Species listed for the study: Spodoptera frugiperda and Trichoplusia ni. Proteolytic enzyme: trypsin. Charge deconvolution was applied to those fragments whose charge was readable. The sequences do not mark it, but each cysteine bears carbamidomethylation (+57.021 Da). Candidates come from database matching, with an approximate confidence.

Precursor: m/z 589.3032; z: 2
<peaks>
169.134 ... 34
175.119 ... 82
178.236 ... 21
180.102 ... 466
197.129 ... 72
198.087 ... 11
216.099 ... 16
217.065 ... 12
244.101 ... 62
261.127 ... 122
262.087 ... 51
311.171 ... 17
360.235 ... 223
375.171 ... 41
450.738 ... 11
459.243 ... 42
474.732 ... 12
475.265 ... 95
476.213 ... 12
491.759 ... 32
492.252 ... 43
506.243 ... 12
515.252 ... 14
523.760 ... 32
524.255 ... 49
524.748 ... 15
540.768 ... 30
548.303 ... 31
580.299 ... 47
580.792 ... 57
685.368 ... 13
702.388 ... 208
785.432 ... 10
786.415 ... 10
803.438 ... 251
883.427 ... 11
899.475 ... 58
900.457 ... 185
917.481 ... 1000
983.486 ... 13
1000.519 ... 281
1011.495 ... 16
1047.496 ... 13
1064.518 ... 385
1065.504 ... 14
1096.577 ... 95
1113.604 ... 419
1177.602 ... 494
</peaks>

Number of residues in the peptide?
The peptide has 10 residues.

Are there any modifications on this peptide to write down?
Yes, as follows: oxidation on M2.

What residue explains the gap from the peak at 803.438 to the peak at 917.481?
The gap amounts to 114.043; the matching residue is asparagine (N) at residue mass 114.043.

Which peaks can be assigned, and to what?
175.119 [y1]; 360.235 [y3]; 475.265 [y4]; 702.388 [y6]; 803.438 [y7]; 917.481 [y8]; 459.243 [y8++]; 1064.518 [y9]; 261.127 [b2]; 375.171 [b3]; 476.213 [b4]; 685.368 [y6-NH3]; 785.432 [y7-H2O]; 786.415 [y7-NH3]; 899.475 [y8-H2O]; 900.457 [y8-NH3]; 1000.519 [y9-CH4SO]; 1047.496 [y9-NH3]; 523.760 [y9-H2O++]; 197.129 [b2-CH4SO]; 311.171 [b3-CH4SO]; 580.299 [parent-H2O++]; 580.792 [parent-NH3++]; 1177.602 [parent]; 198.087 [NT-H2O internal]; 216.099 [NT internal]; 262.087 [M(ox)N internal]

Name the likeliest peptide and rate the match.
IM(ox)NTNIDGKR [near certain, 99%]

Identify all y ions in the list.
y1, y3, y4, y6, y7, y8 and y9.